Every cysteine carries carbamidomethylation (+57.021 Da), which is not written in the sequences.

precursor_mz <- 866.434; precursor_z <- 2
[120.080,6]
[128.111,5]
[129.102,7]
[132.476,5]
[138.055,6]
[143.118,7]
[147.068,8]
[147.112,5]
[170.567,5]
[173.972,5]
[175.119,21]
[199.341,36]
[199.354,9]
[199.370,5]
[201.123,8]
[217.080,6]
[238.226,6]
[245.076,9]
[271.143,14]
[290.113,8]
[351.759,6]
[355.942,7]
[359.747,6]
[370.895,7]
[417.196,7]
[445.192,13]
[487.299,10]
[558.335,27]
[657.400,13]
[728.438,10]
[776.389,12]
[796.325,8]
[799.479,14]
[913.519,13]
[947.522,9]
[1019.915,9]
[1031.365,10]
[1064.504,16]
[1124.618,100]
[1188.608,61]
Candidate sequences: {"VTDEVGAM[Oxidation]NAAVAQALR": 0.99}
Elemental formula: C71H122N22O26S | Bond coverage: 10 of 16 | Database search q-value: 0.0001
Peak annotations:
ion	m/z
y12-CH4SO	1124.618
y12	1188.608
y5	558.335
y1	175.119
y8	799.479
b4	445.192
y6	657.400
y9	913.519
y7	728.438
y4	487.299
b2	201.123
a4	417.196

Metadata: Source species: Schistosoma mansoni. For digestion, trypsin was used. Spectra were acquired on Q Exactive HF.